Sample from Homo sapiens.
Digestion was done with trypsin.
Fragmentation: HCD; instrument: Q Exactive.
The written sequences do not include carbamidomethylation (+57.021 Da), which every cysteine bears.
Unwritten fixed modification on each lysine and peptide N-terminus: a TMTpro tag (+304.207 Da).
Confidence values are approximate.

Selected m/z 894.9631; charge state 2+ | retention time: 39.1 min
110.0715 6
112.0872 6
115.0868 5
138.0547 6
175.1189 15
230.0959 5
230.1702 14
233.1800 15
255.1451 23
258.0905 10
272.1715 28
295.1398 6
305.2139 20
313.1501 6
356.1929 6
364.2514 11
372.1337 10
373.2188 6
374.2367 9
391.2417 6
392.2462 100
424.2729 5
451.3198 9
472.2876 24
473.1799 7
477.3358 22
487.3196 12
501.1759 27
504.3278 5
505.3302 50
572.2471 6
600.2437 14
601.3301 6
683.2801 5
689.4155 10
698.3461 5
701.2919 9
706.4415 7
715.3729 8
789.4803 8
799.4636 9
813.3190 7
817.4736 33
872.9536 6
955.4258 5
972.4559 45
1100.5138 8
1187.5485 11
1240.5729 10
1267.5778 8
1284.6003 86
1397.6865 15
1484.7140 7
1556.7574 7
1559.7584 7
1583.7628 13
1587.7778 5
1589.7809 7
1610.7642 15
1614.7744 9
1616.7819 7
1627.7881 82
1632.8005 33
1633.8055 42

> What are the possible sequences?
SLPSQPCNEVTPR, 99%

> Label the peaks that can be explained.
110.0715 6 ?
112.0872 6 immonium R-NH3
115.0868 5 ?
138.0547 6 ?
175.1189 15 y1
230.0959 5 internal PC-CO
230.1702 14 ?
233.1800 15 ?
255.1451 23 y2-NH3
258.0905 10 internal PC
272.1715 28 y2
295.1398 6 internal PSQ-H2O
305.2139 20 whole tag
313.1501 6 internal PSQ
356.1929 6 y3-NH3
364.2514 11 a1
372.1337 10 internal PCN
373.2188 6 y3
374.2367 9 ?
391.2417 6 ?
392.2462 100 b1
424.2729 5 ?
451.3198 9 ?
472.2876 24 y4
473.1799 7 internal SQPC
477.3358 22 a2
487.3196 12 b2-H2O
501.1759 27 internal PCNE
504.3278 5 ?
505.3302 50 b2
572.2471 6 ?
600.2437 14 internal PCNEV
601.3301 6 y5
683.2801 5 ?
689.4155 10 b4
698.3461 5 y6-NH3
701.2919 9 internal PCNEVT
706.4415 7 ?
715.3729 8 y6
789.4803 8 a5
799.4636 9 b5-H2O
813.3190 7 ?
817.4736 33 b5
872.9536 6 ?
955.4258 5 y8-NH3
972.4559 45 y8
1100.5138 8 y9
1187.5485 11 y10
1240.5729 10 ?
1267.5778 8 y11-NH3
1284.6003 86 y11
1397.6865 15 y12
1484.7140 7 ?
1556.7574 7 ?
1559.7584 7 ?
1583.7628 13 ?
1587.7778 5 ?
1589.7809 7 ?
1610.7642 15 ?
1614.7744 9 ?
1616.7819 7 ?
1627.7881 82 ?
1632.8005 33 ?
1633.8055 42 ?

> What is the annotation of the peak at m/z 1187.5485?
m/z 1187.5485 is y10: the last 10 residues (SQPCNEVTPR), charge 1+.